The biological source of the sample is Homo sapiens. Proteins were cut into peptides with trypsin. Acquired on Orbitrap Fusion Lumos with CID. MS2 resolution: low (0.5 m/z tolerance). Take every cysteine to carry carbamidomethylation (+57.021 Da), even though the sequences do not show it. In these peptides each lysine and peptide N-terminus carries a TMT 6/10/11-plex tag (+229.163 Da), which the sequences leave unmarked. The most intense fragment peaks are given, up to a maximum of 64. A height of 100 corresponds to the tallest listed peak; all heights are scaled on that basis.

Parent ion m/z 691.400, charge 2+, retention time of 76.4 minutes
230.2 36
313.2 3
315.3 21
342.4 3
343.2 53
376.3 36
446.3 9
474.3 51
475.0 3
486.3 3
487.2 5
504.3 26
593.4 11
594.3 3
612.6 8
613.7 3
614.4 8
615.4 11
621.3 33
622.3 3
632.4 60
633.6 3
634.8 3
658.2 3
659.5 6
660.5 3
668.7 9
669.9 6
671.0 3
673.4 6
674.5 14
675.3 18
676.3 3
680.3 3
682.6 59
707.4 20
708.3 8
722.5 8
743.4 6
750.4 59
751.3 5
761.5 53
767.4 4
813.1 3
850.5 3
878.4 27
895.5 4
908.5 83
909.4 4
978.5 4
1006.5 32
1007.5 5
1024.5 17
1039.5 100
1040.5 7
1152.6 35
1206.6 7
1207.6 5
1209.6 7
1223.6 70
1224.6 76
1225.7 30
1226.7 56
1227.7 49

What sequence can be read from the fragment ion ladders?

A precursor at m/z 691.400 with charge 2+ means a neutral mass of 1380.785 Da.

Reading from the C-terminal end, the y series starts at water plus a proton (19.018):
y1 376.3: +357.3 = K(+229.16)
y2 504.3: +128.0 = Q
y3 632.4: +128.1 = Q
y4 761.5: +129.1 = E
y5 908.5: +147.0 = F
y6 1039.5: +131.0 = M
Beyond the last y ion, up to the whole peptide (MH+): 342.3 = L/I with the terminal +229.16

We read the b series from the N-terminus, starting from a proton (1.007):
b1 343.2: +342.2 = L/I with the terminal +229.16
b2 474.3: +131.1 = M
b3 621.3: +147.0 = F
b4 750.4: +129.1 = E
b5 878.4: +128.0 = Q
b6 1006.5: +128.1 = Q
The whole peptide (MH+ - H2O) lies 357.3 above the last b ion, matching K(+229.16)

matched_peptide = LMFEQQK; calculated_mass = 1380.784 Da. The ladders do not distinguish L from I.

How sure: 99%
Fragment matches: 376.3: y1; 504.3: y2; 632.4: y3; 761.5: y4; 908.5: y5; 1039.5: y6; 343.2: b1; 474.3: b2; 621.3: b3; 750.4: b4; 878.4: b5; 1006.5: b6; 486.3: y2-H2O; 487.2: y2-NH3; 614.4: y3-H2O; 615.4: y3-NH3; 743.4: y4-H2O; 315.3: a1; 446.3: a2; 593.4: a3; 722.5: a4; 850.5: a5; 978.5: a6; 682.6: p-H2O^2; 622.3: b3 iso1; 633.6: y3 iso1; 751.3: b4 iso1; 909.4: y5 iso1; 1007.5: b6 iso1; 1040.5: y6 iso1